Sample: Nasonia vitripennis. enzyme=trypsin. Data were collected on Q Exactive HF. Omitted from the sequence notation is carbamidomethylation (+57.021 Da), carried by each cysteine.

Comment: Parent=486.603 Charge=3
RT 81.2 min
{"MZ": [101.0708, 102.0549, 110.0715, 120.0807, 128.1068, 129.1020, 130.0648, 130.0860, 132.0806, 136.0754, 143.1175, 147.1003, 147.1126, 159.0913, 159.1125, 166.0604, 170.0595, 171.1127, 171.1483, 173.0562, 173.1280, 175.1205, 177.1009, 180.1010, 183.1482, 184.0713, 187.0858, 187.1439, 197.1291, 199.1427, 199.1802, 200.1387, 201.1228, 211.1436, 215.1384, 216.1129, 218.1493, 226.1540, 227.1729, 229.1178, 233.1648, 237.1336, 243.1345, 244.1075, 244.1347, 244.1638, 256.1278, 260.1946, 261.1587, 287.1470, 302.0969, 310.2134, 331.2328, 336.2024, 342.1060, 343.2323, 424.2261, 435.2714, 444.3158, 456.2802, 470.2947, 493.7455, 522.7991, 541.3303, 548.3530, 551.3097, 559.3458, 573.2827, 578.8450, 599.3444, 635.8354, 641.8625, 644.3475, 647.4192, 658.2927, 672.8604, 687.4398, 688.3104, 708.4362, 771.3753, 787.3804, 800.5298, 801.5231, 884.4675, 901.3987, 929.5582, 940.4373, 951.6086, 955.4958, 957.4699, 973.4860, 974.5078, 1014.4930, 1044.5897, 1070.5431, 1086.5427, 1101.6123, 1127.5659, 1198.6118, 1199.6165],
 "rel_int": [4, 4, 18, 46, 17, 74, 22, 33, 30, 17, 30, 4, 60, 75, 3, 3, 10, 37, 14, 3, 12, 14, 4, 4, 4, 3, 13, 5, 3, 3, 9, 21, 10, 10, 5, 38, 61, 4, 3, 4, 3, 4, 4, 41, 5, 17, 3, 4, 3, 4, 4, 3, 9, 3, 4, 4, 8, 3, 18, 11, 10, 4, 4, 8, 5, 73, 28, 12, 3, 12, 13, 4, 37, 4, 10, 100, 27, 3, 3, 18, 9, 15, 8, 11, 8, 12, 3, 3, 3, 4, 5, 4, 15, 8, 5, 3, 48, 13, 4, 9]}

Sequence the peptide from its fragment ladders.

Taking the precursor at m/z 486.603 with its charge of 3+, we get a neutral mass of 1456.787 Da.

With water plus a proton (19.018) as the starting point, the y ladder from the C-terminus reads:
y1 147.1126: +128.0948 = K
y2 218.1493: +71.0367 = A
y3 331.2328: +113.0835 = L/I
y4 444.3158: +113.0830 = L/I
y5 559.3458: +115.0300 = D
y6 687.4398: +128.0940 = K
y7 800.5298: +113.0900 = L/I
y8 929.5582: +129.0284 = E
y9 1044.5897: +115.0315 = D
y10 1101.6123: +57.0226 = G
From the final y ion to the full peptide (MH+): 356.18 = an open gap

Series: b; read from: N-terminus; start: a proton (1.007):
b2 171.1127: +170.1054 = a gap consistent with A + V, or G + L/I
b(n) 771.3753: +600.2626 = an open gap
b(n) 1014.4930: +243.1177 = a gap consistent with D + K, or G + W, or R + S
b(n) 1127.5659: +113.0729 = L/I
Beyond the last b ion, up to the whole peptide (MH+, less water): 312.22 = a mass that would fit R + R

Between the cleavages of b 171.1127 and y 1101.6123, by the precursor mass: 186.08 = W

That gives <gap 170.1054>WGDELKDLLAK; these steps do not settle the rest. L = Leu or Ile.

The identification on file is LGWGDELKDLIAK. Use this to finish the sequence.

170.1054 = LG (calculated 170.106)
Calculated mass 1456.793 Da; observed 1456.787 Da.

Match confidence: almost certain
Fragment matches:
672.8604,y12²⁺
159.0913,immonium W
129.1020,y1-H2O
551.3097,y10²⁺
218.1493,y2
147.1126,y1
1101.6123,y10
244.1075,int. GW
216.1129,int. GW-CO
171.1127,b2
644.3475,y11²⁺
130.0860,y1-NH3
143.1175,a2
559.3458,y5
687.4398,y6
200.1387,y2-H2O
771.3753,b7
444.3158,y4
800.5298,y7
1014.4930,b9
1127.5659,b10
635.8354,y11-NH3²⁺
929.5582,y8
456.2802,y8-H2O²⁺
470.2947,int. LKDL
201.1228,y2-NH3
199.1802,int. LI-CO
331.2328,y3
541.3303,y5-H2O
1044.5897,y9
215.1384,int. EL-CO
229.1178,int. DL
102.0549,immonium E
302.0969,int. GDE
522.7991,y9²⁺
243.1345,int. EL
173.0562,int. GD
227.1729,int. LI